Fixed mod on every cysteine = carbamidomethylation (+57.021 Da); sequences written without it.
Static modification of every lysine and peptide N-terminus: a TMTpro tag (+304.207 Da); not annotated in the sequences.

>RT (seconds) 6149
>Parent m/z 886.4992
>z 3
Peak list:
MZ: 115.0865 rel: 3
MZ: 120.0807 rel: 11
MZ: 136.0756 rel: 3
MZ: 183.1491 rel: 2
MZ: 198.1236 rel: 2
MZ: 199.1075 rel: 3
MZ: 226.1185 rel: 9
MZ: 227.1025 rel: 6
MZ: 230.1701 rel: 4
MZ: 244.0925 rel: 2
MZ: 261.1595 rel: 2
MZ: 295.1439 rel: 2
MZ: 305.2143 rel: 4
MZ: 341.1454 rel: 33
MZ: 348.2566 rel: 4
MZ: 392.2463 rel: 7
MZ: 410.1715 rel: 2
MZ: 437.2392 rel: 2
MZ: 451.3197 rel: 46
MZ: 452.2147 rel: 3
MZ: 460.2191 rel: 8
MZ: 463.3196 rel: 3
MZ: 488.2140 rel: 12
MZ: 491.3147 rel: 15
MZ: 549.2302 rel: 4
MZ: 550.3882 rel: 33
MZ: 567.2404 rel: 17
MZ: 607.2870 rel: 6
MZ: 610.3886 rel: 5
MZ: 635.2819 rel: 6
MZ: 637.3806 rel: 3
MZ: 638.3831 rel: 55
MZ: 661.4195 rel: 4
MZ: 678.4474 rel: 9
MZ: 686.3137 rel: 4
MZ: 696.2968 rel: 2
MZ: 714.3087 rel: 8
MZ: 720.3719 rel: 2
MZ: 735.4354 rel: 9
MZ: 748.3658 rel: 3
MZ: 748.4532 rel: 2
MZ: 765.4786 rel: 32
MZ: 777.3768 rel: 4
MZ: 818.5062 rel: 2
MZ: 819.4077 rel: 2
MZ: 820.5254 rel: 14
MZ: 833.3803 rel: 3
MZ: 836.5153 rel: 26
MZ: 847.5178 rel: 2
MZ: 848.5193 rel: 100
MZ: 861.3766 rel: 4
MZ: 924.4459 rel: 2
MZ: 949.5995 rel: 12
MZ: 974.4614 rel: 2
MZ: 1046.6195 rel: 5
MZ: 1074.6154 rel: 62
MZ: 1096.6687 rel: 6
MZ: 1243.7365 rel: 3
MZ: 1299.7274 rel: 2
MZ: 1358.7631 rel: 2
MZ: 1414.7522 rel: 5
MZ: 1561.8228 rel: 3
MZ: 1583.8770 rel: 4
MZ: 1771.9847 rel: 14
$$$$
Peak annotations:
  120.0807 immonium F
  198.1236 internal PQ-CO
  199.1075 internal PE-CO
  226.1185 internal PQ
  227.1025 internal PE
  244.0925 internal QD
  261.1595 internal FL
  295.1439 internal FF
  305.2143 intact tag
  341.1454 internal PQD
  392.2463 b1
  410.1715 internal DFF
  437.2392 internal PLPE
  451.3197 y1
  452.2147 internal PEPQ
  463.3196 a2
  488.2140 internal PQDF
  491.3147 b2
  550.3882 y2
  567.2404 internal PEPQD
  610.3886 a3
  635.2819 internal PQDFF
  638.3831 b3
  661.4195 y3-NH3
  678.4474 y3
  714.3087 internal PEPQDF
  735.4354 b4
  748.3658 internal PQDFFL
  748.4532 y4-NH3
  765.4786 y4
  818.5062 y5-H2O
  820.5254 a5
  836.5153 y5
  848.5193 b5
  949.5995 y6
  1046.6195 a7
  1074.6154 b7
  1096.6687 y7
  1243.7365 y8
  1299.7274 b9
  1358.7631 y9
  1414.7522 b10
  1561.8228 b11
  1583.8770 y11
Interpretation: SVFPLPEPQDFFLASQVK (0.99)
Elemental formula: C114[13C]14H195N23[15N]4O33; Error: -0.2 ppm; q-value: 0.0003; Protein match: Formin 1 (Fmn1, D4A4Y9); Protein positions: 1255-1272; Organism: Rattus norvegicus; Measured neutral mass: 2656.476 Da; Order taken from the database: P6-E7, P8-Q9

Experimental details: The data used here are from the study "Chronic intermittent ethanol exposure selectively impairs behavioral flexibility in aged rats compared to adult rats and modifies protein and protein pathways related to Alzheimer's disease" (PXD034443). This one is from Rattus norvegicus. Sample conditions: material: hippocampus; time: young adult (8 weeks old at start); tmt mix: ethanol gavage and water gavage rats; fraction: 15. Digestion: trypsin. Instrument: Q Exactive HF.